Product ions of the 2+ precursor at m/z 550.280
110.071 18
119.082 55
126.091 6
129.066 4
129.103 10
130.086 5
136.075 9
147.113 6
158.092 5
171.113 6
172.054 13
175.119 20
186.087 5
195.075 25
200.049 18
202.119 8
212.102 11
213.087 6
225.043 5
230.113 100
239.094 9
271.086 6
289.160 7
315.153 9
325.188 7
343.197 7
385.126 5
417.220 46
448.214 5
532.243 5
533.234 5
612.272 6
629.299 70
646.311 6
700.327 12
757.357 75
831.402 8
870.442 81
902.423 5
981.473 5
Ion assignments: 175.119 (y1 +R); 417.220 (y4 +ANG); 532.243 (y5 +D); 629.299 (y6 +P); 315.153 (y6(2+)); 757.357 (y8 +GA); 870.442 (y9 +L); 230.113 (b2 +TQ); 343.197 (b3 +L); 158.092 (y1-NH3); 612.272 (y6-NH3); 981.473 (y10-NH3); 212.102 (b2-H2O); 213.087 (b2-NH3); 325.188 (b3-H2O); 202.119 (a2); 129.066 (int. GA); 171.113 (int. LG); 186.087 (int. AN)
Shortlist:
1) TQLGAPDANGR (99%)
PTMs: none
Elemental formula: C44H74N16O17
Calculated monoisotopic mass: 1098.5418 Da
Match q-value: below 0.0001

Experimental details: The peptides result from digestion with trypsin. MS instrument: Q Exactive | fragmentation: HCD.